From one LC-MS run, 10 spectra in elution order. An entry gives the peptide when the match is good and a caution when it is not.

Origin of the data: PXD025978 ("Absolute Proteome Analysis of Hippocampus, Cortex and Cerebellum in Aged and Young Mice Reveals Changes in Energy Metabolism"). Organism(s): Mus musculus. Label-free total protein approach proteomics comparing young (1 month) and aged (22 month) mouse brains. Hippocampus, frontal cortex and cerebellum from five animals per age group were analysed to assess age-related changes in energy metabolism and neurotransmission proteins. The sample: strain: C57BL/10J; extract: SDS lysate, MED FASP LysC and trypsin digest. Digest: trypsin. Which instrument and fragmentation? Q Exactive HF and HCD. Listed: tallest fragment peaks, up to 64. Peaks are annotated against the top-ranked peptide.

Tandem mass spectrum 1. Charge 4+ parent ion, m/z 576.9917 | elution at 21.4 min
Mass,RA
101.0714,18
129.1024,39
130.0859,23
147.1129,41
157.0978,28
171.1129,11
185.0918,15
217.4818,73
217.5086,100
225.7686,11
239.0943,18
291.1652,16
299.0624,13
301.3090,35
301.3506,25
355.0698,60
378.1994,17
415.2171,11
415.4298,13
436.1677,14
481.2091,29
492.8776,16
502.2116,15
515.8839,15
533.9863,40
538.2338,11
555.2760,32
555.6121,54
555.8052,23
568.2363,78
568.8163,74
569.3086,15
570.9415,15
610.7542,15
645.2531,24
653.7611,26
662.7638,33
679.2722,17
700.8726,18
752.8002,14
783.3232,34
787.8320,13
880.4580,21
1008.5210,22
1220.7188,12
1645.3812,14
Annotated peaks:
- 568.2363: y6
- 147.1129: y1
- 129.1024: y1-H2O
- 783.3232: y8
- 662.7638: b13 2+
- 481.2091: y5
- 157.0978: a2
- 653.7611: b13-H2O 2+
- 130.0859: y1-NH3
- 101.0714: immonium Q
- 378.1994: y4
- 679.2722: y7-NH3
- 291.1652: y3
- 185.0918: b2
- 752.8002: b15-H2O 2+
Best hit: SPTSDHVN(deam)GHCTSPTSQSCSSGK 90%
Formula: C89H141N29O39S2 | Theoretical neutral mass: 2303.9383 Da | Explained intensity: 34% | Protein match: Syntaxin-binding protein 5-like (Stxbp5l, Q5DQR4) | Species: Mus musculus

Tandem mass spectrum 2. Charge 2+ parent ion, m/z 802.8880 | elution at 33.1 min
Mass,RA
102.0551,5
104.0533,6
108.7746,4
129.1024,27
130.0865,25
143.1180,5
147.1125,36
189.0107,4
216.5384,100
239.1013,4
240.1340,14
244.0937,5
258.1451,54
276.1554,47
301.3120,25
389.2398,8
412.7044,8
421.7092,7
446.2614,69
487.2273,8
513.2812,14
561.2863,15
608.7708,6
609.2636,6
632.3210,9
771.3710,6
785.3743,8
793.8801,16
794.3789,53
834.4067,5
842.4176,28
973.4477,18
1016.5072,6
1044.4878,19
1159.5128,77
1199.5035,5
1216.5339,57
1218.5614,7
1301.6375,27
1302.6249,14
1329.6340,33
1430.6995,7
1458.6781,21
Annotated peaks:
- 1159.5128: b11
- 446.2614: y4
- 1216.5339: b12
- 258.1451: y2-H2O
- 794.3789: parent-NH3 2+
- 276.1554: y2
- 147.1125: y1
- 1329.6340: b13
- 842.4176: b8
- 129.1024: y1-H2O
- 130.0865: y1-NH3
- 1458.6781: b14
- 1044.4878: b10
- 973.4477: b9
- 793.8801: parent-H2O 2+
- 561.2863: y5
- 513.2812: b4
- 632.3210: y6
- 412.7044: b8-H2O 2+
- 389.2398: y3
- 487.2273: b9 2+
- 421.7092: b8 2+
- 608.7708: b12 2+
- 104.0533: immonium M
- 771.3710: b7
- 1199.5035: b12-NH3
- 102.0551: immonium E
- 834.4067: y8
- 244.0937: internal NE
Best hit: RLNEGNSAMAN(deam)GIEK 99%
Formula: C64H109N21O25S | Theoretical neutral mass: 1603.7624 Da | Explained intensity: 75% | Protein match: Septin-9 (Septin9, Q80UG5) | Species: Mus musculus

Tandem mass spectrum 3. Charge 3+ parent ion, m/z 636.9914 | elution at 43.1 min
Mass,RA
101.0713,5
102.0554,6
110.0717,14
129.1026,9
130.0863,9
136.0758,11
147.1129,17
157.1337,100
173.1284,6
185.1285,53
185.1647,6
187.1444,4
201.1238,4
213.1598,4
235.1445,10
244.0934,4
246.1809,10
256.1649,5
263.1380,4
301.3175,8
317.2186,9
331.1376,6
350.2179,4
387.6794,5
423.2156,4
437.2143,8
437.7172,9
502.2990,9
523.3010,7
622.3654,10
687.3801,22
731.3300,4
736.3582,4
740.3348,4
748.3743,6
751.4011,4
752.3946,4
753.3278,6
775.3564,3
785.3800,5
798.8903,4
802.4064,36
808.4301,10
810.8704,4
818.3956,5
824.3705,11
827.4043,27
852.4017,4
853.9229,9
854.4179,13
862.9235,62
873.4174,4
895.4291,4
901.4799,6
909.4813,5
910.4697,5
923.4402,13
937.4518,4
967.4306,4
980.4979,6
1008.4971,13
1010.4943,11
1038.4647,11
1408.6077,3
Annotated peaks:
- 157.1337: a2
- 862.9235: y17 2+
- 185.1285: b2
- 802.4064: y8
- 827.4043: y16 2+
- 687.3801: y7
- 147.1129: y1
- 854.4179: y17-NH3 2+
- 1008.4971: b10
- 136.0758: immonium Y
- 246.1809: y2
- 129.1026: y1-H2O
- 853.9229: y17-H2O 2+
- 317.2186: y3
- 130.0863: y1-NH3
- 502.2990: y5
- 748.3743: y14 2+
- 901.4799: y9
- 980.4979: a10
- 101.0713: immonium Q
- 818.3956: b8-H2O
- 785.3800: y8-NH3
- 256.1649: b3
- 910.4697: y18-H2O 2+
- 937.4518: b9
- 798.8903: y15 2+
- 873.4174: b18-NH3 2+
Best hit: ALAGTYRCTAVN(deam)GQGQAVK 99%
Formula: C80H133N25O27S | Theoretical neutral mass: 1907.9523 Da | Explained intensity: 66% | Protein match: Intercellular adhesion molecule 5 (Icam5, Q60625) | Species: Mus musculus

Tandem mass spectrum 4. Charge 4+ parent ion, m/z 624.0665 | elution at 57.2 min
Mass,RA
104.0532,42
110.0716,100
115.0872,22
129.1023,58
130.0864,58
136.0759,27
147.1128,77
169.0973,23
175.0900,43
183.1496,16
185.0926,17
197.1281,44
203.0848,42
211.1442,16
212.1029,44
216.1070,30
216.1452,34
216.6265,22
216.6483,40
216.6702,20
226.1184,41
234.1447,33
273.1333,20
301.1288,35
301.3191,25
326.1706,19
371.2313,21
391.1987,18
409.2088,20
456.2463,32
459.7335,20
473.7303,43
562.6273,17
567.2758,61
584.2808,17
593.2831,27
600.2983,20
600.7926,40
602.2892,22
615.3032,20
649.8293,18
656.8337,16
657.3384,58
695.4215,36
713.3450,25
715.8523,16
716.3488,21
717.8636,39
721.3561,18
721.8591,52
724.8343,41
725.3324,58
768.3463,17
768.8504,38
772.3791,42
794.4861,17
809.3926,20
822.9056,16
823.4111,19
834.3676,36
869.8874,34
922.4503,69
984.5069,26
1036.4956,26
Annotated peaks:
- 110.0716: immonium H
- 147.1128: y1
- 130.0864: y1-NH3
- 129.1023: y1-H2O
- 473.7303: b8 2+
- 226.1184: b2
- 717.8636: y12 2+
- 136.0759: immonium Y
- 984.5069: y17 2+
- 371.2313: y6 2+
- 809.3926: b7
Best hit: PQHYPSVHITAYENDERVPLK 85%; or another sequence or form 15%
Formula: C112H169N31O34 | Theoretical neutral mass: 2492.2448 Da | Explained intensity: 24% | Protein match: Prolyl endopeptidase-like (Prepl, Q8C167) | Species: Mus musculus

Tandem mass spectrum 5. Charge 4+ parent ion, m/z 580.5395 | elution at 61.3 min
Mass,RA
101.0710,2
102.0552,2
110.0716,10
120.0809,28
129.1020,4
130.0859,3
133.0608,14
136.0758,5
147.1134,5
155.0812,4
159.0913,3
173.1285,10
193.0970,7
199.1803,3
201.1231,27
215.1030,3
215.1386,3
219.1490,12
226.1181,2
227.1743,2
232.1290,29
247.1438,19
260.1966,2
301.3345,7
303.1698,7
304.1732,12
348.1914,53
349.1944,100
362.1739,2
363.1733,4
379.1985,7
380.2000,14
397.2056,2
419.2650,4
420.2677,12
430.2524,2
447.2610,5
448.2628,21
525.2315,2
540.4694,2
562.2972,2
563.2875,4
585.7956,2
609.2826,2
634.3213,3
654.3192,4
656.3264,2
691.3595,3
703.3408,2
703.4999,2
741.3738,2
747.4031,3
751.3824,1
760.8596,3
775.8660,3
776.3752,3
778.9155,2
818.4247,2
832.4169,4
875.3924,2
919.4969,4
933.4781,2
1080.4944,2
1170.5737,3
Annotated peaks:
- 110.0716: immonium H
- 147.1134: y1
- 155.0812: b2
- 129.1020: y1-H2O
- 832.4169: y15 2+
- 654.3192: y12 2+
- 691.3595: y6
- 130.0859: y1-NH3
- 775.8660: y14 2+
- 1170.5737: y11
- 159.0913: immonium W
- 101.0710: immonium Q
- 525.2315: b6-H2O
- 585.7956: y11 2+
- 656.3264: b7
- 741.3738: y21 3+
- 260.1966: y2
- 226.1181: b3
- 102.0552: immonium E
Best hit: PGASETILGWHGPTSHSTDQLK 90%
Formula: C101H155N29O34 | Theoretical neutral mass: 2318.1291 Da | Explained intensity: 12% | Protein match: Oxysterol-binding protein-related protein 10 (Osbpl10, S4R1M9) | Species: Mus musculus

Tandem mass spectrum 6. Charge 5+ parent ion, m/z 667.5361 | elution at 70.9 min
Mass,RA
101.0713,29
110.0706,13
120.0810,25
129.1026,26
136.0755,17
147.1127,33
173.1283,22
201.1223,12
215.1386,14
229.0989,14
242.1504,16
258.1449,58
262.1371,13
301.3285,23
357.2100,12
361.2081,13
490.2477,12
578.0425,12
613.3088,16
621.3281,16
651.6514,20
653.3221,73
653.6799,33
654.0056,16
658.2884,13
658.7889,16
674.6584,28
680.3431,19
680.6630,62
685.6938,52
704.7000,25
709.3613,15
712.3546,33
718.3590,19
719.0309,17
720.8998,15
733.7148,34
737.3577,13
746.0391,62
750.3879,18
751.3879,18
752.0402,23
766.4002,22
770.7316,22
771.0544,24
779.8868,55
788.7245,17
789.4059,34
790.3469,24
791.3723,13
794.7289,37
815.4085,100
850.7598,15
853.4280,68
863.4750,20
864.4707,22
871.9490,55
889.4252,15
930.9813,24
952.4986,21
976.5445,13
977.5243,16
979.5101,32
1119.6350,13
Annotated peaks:
- 653.3221: y5
- 853.4280: y7
- 680.6630: b18 3+
- 871.9490: y15-H2O 2+
- 794.7289: b21 3+
- 147.1127: y1
- 979.5101: y17-NH3 2+
- 101.0713: immonium Q
- 129.1026: y1-H2O
- 752.0402: b20 3+
- 766.4002: y6
- 952.4986: y8
- 651.6514: b17 3+
- 718.3590: b19 3+
- 136.0755: immonium Y
- 361.2081: y3
- 110.0706: immonium H
- 262.1371: y2
- 490.2477: y4
Best hit: R(cit)ATTEDRNTALETLHQNSITQVSIYEVDK 55%; or RATTEDRN(deam)TALETLHQNSITQVSIYEVDK 15%; or RATTEDRNTALETLHQN(deam)SITQVSIYEVDK 15%; or another sequence or form 15%
Protein match: Actin-related protein 2/3 complex subunit 1A (Arpc1a, Q9R0Q6) | Species: Mus musculus

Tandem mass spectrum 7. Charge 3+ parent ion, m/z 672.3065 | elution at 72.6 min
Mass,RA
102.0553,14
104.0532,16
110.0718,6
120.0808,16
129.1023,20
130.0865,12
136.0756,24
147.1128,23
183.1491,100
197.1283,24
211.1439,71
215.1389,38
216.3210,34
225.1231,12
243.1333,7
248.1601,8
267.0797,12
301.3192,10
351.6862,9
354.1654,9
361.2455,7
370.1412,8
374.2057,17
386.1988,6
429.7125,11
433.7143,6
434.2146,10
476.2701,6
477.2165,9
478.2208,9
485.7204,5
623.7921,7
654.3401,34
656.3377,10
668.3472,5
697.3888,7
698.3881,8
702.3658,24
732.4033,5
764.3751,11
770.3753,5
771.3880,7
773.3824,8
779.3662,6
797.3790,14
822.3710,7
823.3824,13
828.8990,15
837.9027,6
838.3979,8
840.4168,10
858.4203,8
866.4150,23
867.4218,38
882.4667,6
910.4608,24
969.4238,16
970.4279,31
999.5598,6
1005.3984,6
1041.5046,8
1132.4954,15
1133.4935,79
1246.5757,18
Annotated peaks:
- 215.1389: a2
- 702.3658: y6
- 910.4608: b8-H2O
- 147.1128: y1
- 129.1023: y1-H2O
- 104.0532: immonium M
- 797.3790: b7-H2O
- 102.0553: a1
- 225.1231: b2-H2O
- 130.0865: y1-NH3
- 429.7125: y8-H3PO4 2+
- 351.6862: y6 2+
- 354.1654: b3-H2O
- 773.3824: y14-H3PO4 2+
- 1041.5046: b9-H2O
- 838.3979: y15-H3PO4 2+ M+1
- 858.4203: y8-H3PO4
- 248.1601: y2
- 243.1333: b2
- 822.3710: y14 2+
- 361.2455: y3
- 771.3880: y7-H3PO4
- 476.2701: y4
- 386.1988: y7-H3PO4 2+
- 837.9027: y15-H3PO4 2+
Best hit: ELEAERSLMSS(ph)PEDLTK 95%
Formula: C80H136N21O35PS | Theoretical neutral mass: 2013.8966 Da | Explained intensity: 30% | Protein match: Microtubule-associated protein 1B (Map1b, P14873) | Species: Mus musculus

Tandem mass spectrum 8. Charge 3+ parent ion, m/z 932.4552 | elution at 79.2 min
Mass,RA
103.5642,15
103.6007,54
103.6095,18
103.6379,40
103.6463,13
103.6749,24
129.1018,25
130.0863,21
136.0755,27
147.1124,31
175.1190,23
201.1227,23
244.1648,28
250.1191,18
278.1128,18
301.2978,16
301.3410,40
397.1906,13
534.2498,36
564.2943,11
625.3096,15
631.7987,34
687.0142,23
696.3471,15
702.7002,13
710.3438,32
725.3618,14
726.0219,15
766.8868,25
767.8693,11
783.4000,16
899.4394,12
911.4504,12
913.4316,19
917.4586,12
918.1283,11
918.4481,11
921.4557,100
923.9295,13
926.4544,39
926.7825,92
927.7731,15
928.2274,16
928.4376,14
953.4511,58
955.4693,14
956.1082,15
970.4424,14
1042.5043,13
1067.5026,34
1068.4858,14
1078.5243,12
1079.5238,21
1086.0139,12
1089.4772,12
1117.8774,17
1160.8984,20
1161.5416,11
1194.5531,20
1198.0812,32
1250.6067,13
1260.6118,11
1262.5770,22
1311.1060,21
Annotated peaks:
- 921.4557: b15 2+
- 926.7825: parent-NH3 3+ M+1
- 953.4511: y8
- 926.4544: parent-NH3 3+
- 631.7987: y11 2+
- 710.3438: b11 2+
- 136.0755: immonium Y
- 766.8868: b12 2+
- 175.1190: y1
- 1262.5770: y11
- 278.1128: b2
- 250.1191: a2
- 625.3096: y5
- 1068.4858: y9
- 1250.6067: y21-NH3 2+
- 1078.5243: y18-H2O 2+
Best hit: NYITEDELRRELPPDQAEYCIAR as its M+1 isotope 90%
Formula: C120H188N34O41S | Theoretical neutral mass: 2793.3392 Da | Explained intensity: 37% | Protein match: Alpha-actinin-1 (Actn1, Q7TPR4) | Species: Mus musculus

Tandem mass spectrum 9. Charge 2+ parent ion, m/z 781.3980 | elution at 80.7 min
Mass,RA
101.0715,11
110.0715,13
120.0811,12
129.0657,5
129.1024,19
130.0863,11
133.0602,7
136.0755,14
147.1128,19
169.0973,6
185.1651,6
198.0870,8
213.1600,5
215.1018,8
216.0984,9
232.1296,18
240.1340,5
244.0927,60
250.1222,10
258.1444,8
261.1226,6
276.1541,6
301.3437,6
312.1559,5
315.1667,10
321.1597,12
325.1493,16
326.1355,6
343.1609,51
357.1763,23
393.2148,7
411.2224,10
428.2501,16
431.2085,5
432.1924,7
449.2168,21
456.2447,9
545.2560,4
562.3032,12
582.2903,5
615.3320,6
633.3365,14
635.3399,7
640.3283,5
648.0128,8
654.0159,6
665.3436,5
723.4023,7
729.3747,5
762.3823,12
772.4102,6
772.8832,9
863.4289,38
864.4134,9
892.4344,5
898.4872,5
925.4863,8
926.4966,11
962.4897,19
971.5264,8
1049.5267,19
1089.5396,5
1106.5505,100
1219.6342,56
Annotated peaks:
- 1106.5505: y11
- 244.0927: internal N(deam)Q
- 1219.6342: y12
- 343.1609: b3
- 863.4289: y8
- 357.1763: internal N(deam)QI
- 449.2168: y4
- 147.1128: y1
- 1049.5267: y10
- 962.4897: y9
- 129.1024: y1-H2O
- 428.2501: a4
- 325.1493: b3-H2O
- 633.3365: y6
- 762.3823: y7
- 562.3032: y5
- 321.1597: y3
- 130.0863: y1-NH3
- 101.0715: immonium Q
- 250.1222: y2
- 315.1667: a3
- 216.0984: internal N(deam)Q-CO
- 456.2447: b4
- 772.8832: parent-NH3 2+
- 258.1444: internal IGS
- 215.1018: b2
- 432.1924: y4-NH3
- 326.1355: b3-NH3
- 240.1340: internal IGS-H2O
- 431.2085: y4-H2O
- 665.3436: y13-H2O 2+
- 582.2903: b6-H2O
Best hit: VN(deam)QIGSVTEAIQACK 98%
Formula: C65H112N18O24S | Theoretical neutral mass: 1560.7818 Da | Explained intensity: 72% | Protein match: Gamma-enolase (Eno2, P17183) | Species: Mus musculus

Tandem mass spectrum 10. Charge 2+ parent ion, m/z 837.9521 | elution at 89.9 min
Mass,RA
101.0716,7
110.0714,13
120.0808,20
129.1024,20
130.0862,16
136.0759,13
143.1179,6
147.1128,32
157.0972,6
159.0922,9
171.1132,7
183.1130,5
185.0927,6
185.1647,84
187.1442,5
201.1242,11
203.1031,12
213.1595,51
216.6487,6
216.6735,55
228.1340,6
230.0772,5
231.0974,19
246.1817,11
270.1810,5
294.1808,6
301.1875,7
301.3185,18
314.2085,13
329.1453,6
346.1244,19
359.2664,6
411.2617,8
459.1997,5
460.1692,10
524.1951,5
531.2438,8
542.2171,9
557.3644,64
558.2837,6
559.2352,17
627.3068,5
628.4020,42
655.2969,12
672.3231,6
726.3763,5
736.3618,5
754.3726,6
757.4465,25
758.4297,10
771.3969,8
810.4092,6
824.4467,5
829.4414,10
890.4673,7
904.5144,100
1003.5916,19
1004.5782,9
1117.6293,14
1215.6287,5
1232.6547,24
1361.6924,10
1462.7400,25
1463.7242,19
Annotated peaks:
- 904.5144: y8
- 185.1647: a2
- 557.3644: y5
- 213.1595: b2
- 628.4020: y6
- 147.1128: y1
- 757.4465: y7
- 1462.7400: y13
- 1232.6547: y11
- 120.0808: immonium F
- 129.1024: y1-H2O
- 346.1244: internal TED
- 1003.5916: y9
- 231.0974: internal TE
- 130.0862: y1-NH3
- 1117.6293: y10
- 314.2085: b3
- 655.2969: b6-NH3
- 203.1031: internal TE-CO
- 246.1817: y2
- 201.1242: internal VT
- 1361.6924: y12
- 829.4414: parent-NH3 2+
- 460.1692: internal TEDN
- 771.3969: b7
- 411.2617: internal PTLV
- 754.3726: b7-NH3
- 329.1453: internal DNV
- 672.3231: b6
- 558.2837: b5
- 359.2664: y3
- 183.1130: internal VT-H2O
- 1215.6287: y11-NH3
- 230.0772: internal DN
Best hit: LVTEDNVFEAPTLVK 99%
Formula: C76H123N17O25 | Theoretical neutral mass: 1673.8876 Da | Explained intensity: 71% | Protein match: CD166 antigen (Alcam, Q61490) | Species: Mus musculus